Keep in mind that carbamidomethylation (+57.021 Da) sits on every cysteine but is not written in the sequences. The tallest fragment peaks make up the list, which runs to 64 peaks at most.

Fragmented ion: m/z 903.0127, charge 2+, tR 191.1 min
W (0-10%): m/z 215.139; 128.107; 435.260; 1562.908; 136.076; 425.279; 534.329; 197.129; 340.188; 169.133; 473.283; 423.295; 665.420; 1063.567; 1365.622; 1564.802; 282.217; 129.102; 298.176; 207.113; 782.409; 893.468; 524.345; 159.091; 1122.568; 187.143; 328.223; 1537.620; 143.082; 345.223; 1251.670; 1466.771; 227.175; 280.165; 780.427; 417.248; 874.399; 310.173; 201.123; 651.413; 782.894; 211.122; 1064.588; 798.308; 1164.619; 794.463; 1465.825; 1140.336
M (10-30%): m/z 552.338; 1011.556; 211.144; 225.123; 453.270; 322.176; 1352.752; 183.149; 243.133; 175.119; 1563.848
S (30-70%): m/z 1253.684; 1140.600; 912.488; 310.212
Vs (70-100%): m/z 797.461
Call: (ac)-LSPLVLEVDPNIQAVR
Posterior probability: 0.99
Modifications: acetylation on the N-terminus
Elemental formula: C81H137N21O25
Calculated mass: 1804.0094 Da
Share of listed intensity explained: 81%
Bond coverage: 11 of 15
Source protein: Keratin, type II cytoskeletal 8 (KRT8, P05787)
Position in protein: 73-88
Organism: Homo sapiens
Order not shown by the fragments: L1-S2, P10-I12, A14-V15
Fragment ions: y(7) 797.46 | y(11) 1253.68 | y(10) 1140.60 | y(8) 912.49 | int PLV 310.21 | b(5) 552.34 | y(9) 1011.56 | int PL 211.14 | b(2)-H2O 225.12 | b(4) 453.27 | b(3)-H2O 322.18 | y(12) 1352.75 | int PL-CO 183.15 | b(2) 243.13 | y(1) 175.12 | a(2) 215.14 | a(1) 128.11 | b(4)-H2O 435.26 | b(5)-H2O 534.33 | b(3) 340.19 | y(4) 473.28 | int PLVL 423.30 | b(6) 665.42 | int SPL 298.18 | a(5) 524.35 | y(3) 345.22 | int SPL-H2O 280.17 | b(7) 794.46 | y(13) 1465.83

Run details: The sample derives from Homo sapiens. Experimental condition: strain: OVISE; material: cultured cells; genotype: ARID1A mutant with tet-inducible wild-type ARID1A; treatment: doxycycline (ARID1A induction); dose: 1 µg/ml; time: 96 h; medium: RPMI 1640 with 10% fetal calf serum. The data were collected using HCD fragmentation.